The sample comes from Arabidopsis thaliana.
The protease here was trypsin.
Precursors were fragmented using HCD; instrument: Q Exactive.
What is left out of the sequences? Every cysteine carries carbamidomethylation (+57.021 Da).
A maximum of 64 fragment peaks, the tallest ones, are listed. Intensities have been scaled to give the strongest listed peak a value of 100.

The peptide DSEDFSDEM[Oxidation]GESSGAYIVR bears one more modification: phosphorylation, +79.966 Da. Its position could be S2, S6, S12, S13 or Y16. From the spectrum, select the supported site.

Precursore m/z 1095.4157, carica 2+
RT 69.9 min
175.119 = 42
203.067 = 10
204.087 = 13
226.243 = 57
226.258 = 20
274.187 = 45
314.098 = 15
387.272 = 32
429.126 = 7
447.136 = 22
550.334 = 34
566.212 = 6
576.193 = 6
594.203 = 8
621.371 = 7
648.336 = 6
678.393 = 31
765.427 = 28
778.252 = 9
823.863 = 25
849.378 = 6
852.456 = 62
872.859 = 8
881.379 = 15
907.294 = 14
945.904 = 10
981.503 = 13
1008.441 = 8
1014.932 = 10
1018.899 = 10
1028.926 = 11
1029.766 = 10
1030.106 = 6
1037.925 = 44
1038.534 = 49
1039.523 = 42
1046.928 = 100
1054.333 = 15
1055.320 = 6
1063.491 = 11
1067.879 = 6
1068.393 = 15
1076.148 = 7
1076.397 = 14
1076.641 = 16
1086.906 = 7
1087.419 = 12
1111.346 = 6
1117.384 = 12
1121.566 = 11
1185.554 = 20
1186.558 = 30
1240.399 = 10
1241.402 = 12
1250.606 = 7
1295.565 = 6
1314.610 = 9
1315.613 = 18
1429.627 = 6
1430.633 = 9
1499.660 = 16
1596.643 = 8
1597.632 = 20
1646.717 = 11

The evidence from b_2 at 203.067, b_4 at 447.136 and b_5 at 594.203 fits S6 and not S2. S6 accounts for y_8 at 852.456, y_10 at 1038.534 and y_11 at 1185.554, which S12 cannot do. A modification at S6 accounts for y_7 at 765.427, y_8 at 852.456 and y_10 at 1038.534, whereas one at S13 does not. The modification is on S6: DSEDFS[Phospho]DEM[Oxidation]GESSGAYIVR.

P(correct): 0.99
Fragment matches: [(175.119, "y_1"), (203.067, "b_2"), (274.187, "y_2"), (314.098, "b_3-H2O"), (387.272, "y_3"), (429.126, "b_4-H2O"), (447.136, "b_4"), (550.334, "y_4"), (566.212, "a_5"), (576.193, "b_5-H2O"), (594.203, "b_5"), (621.371, "y_5"), (678.393, "y_6"), (765.427, "y_7"), (778.252, "b_7-H3PO4"), (852.456, "y_8"), (907.294, "b_8-H3PO4"), (981.503, "y_9"), (1038.534, "y_10"), (1054.333, "b_9-H3PO4"), (1086.906, "precursor-NH3^2"), (1111.346, "b_10-H3PO4"), (1121.566, "y_11-CH4SO"), (1185.554, "y_11"), (1240.399, "b_11-H3PO4"), (1241.402, "b_11-H3PO4 isotope"), (1250.606, "y_12-CH4SO"), (1314.610, "y_12"), (1429.627, "y_13"), (1430.633, "y_13 isotope"), (1596.643, "y_14")]